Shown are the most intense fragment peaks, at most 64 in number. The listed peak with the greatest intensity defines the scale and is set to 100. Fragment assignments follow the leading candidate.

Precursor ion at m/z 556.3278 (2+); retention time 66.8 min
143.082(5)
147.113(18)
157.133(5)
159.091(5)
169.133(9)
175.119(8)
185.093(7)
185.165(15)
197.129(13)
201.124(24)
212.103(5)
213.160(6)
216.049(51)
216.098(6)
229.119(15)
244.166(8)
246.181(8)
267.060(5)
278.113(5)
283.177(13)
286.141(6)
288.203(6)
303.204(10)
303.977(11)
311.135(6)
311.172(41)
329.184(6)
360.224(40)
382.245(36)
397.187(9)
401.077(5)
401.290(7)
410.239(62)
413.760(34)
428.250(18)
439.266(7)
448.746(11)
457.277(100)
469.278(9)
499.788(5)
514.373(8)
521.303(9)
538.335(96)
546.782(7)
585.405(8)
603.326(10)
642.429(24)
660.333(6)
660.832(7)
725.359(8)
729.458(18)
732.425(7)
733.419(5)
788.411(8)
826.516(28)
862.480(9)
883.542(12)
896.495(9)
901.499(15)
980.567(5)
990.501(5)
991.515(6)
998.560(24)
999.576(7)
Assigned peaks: y1+ at 175.119; a2+ at 201.124; internal SGA at 216.098; b2+ at 229.119; b3+ at 286.141; y2+ at 288.203; internal SGAL at 329.184; y3+ at 401.290; y8++ at 413.760; y10++ at 499.788; y4+ at 514.373; y5+ at 585.405; y6+ at 642.429; y7+ at 729.458; y8+ at 826.516; y9+ at 883.542; y10-H2O+ at 980.567; y10+ at 998.560
Candidate: LDGPSGALLLR - 99%
PTMs: none
Explained intensity: 25%
Backbone bonds with an ion: 10 of 10
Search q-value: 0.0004
Source protein: Vasopressin-neurophysin 2-copeptin (AVP, P01180)
Location: 137-147
Taxon: Bos taurus
Observed mass: 1110.641 Da
Peptide ends: one end was not made by the enzyme
Order taken from the database: none

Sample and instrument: Species of origin: Bos taurus. Tissue homogenised with beads, protein extracted and digested with the PreOmics iST kit; peptides in 3% acetonitrile/0.1% formic acid analysed by label-free nanoLC-MS/MS on an M-Class UPLC coupled to a Q Exactive HF-X; MaxQuant/Andromeda search. Sample conditions: material: hypothalamic arcuate nucleus. Cleavage enzyme: trypsin. The method of fragmentation was HCD.